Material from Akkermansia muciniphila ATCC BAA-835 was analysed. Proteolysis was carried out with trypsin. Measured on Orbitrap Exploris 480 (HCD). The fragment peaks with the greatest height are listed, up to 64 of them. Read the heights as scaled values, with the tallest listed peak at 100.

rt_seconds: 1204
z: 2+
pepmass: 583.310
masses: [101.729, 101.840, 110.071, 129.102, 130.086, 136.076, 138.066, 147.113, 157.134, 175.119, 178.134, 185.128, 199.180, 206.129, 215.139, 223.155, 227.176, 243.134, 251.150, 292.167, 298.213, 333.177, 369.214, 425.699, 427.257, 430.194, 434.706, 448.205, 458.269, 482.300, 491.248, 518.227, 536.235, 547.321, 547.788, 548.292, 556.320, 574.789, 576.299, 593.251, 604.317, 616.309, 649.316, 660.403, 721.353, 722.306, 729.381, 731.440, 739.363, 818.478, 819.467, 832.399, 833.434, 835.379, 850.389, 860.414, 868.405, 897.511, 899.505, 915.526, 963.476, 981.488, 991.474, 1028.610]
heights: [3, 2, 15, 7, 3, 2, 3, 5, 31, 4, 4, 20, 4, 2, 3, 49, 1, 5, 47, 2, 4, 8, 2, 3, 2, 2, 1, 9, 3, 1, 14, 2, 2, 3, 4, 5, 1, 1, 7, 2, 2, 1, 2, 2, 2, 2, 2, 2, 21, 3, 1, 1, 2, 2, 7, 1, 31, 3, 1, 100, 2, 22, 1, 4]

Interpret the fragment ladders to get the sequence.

The precursor, m/z 583.310 with charge state 2+, has neutral mass 1164.605 Da.

The y series is read from the C-terminus and starts from water plus a proton (19.018):
y1 147.113: +128.095 = K
y ion 333.177: +186.064 = a gap that may be W, or A + D, or E + G (this step gives no order)
y ion 448.205: +115.028 = D
y ion 576.299: +128.094 = K
y ion 739.363: +163.064 = Y
y ion 868.405: +129.042 = E
y ion 981.488: +113.083 = L/I
Gap between the last y ion and the whole peptide (MH+): 184.12 = a gap that may be A + L/I (this step gives no order)

The b series goes from the N-terminus, and its starting value is a proton (1.007):
b2 185.128: +184.121 = a gap that may be A + L/I (this step gives no order)
b3 298.213: +113.085 = L/I
b4 427.257: +129.044 = E
b ion 833.434: +406.177 = a gap (residues unknown)
MH+ - H2O - last b ion: 314.17 = a gap that may be K + W (this step gives no order)

What the steps support is [184.121]LEYKD[186.064]K; they leave the rest open. Each L may be isoleucine.

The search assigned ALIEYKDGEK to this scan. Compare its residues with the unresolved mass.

- AL: calculated 184.121, observed 184.121
- GE: calculated 186.064, observed 186.064
Calculated mass 1164.603 Da; observed 1164.605 Da.

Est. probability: 99%
Identified fragments:
a2: 157.134
y7: 868.405
y8: 981.488
y6: 739.363
b2: 185.128
y8 2+: 491.248
y4: 448.205
y3: 333.177
y1-H2O: 129.102
y5: 576.299
y7-H2O: 850.389
y1: 147.113
y9 2+ isotope: 548.292
b3: 298.213
y9 2+: 547.788
y7-H2O 2+: 425.699
y1-NH3: 130.086
y8-H2O: 963.476
internal EYKD: 536.235
b7: 833.434
b4: 427.257
y6-H2O: 721.353
immonium Y: 136.076
y4-H2O: 430.194
y7 2+: 434.706